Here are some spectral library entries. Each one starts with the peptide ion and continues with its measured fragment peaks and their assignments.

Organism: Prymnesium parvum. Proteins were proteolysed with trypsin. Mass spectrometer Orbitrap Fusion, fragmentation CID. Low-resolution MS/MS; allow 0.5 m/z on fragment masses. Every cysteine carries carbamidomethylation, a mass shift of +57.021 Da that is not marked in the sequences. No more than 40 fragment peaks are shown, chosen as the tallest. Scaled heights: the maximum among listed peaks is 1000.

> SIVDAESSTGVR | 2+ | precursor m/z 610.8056
    173.22	80 [a2]
    201.05	179 [b2]
    218.19	61
    272.20	142 [a3]
    300.25	106 [b3]
    331.30	167 [y3]
    390.17	131
    415.13	85 [b4]
    432.20	120 [y4]
    475.17	97
    475.61	151
    483.21	57
    486.36	76 [b5]
    510.73	263 [y10^2]
    511.20	173
    519.35	110 [y5]
    520.32	52 [y5 13C]
    523.17	55
    548.05	50
    589.30	105 [y6-17]
    592.75	95
    593.33	1000
    597.27	77 [b6-18]
    601.83	348 [precursor-18^2]
    602.34	578
    603.12	61
    606.30	241 [y6]
    702.38	134 [b7]
    735.50	224 [y7]
    789.34	68
    806.43	97 [y8]
    872.50	48 [b9-18]
    921.45	212 [y9]
    922.44	87 [y9 13C]
    949.51	221
    950.42	59
    1020.49	390 [y10]
    1021.56	95 [y10 13C]
    1028.41	52 [b11-18]
    1046.31	54
Confidence: very high, 99%

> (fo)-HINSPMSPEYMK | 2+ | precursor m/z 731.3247
    278.09	61 [y2]
    279.21	169 [b2]
    327.22	66
    393.13	199 [b3]
    441.25	79 [y3]
    452.21	64 [a4]
    462.26	174 [b4-18]
    480.26	452 [b4]
    516.23	76
    544.26	130
    667.27	172 [y5]
    667.62	64
    695.39	317
    697.29	59
    699.35	62
    708.29	69 [b6]
    708.68	60
    712.77	83
    713.32	198
    713.70	99
    717.44	122
    721.88	151
    722.37	1000 [precursor-18^2]
    722.86	300
    767.33	113
    851.49	67
    885.26	61 [y7]
    917.43	275
    918.51	144
    922.44	69
    982.48	740 [y8]
    1021.51	165 [b9]
    1031.54	68
    1035.54	297
    1036.40	100
    1069.49	406 [y9]
    1183.56	490 [y10]
    1184.45	120
    1296.74	60 [y11]
    1315.53	85 [b11]
Confidence: high, 85%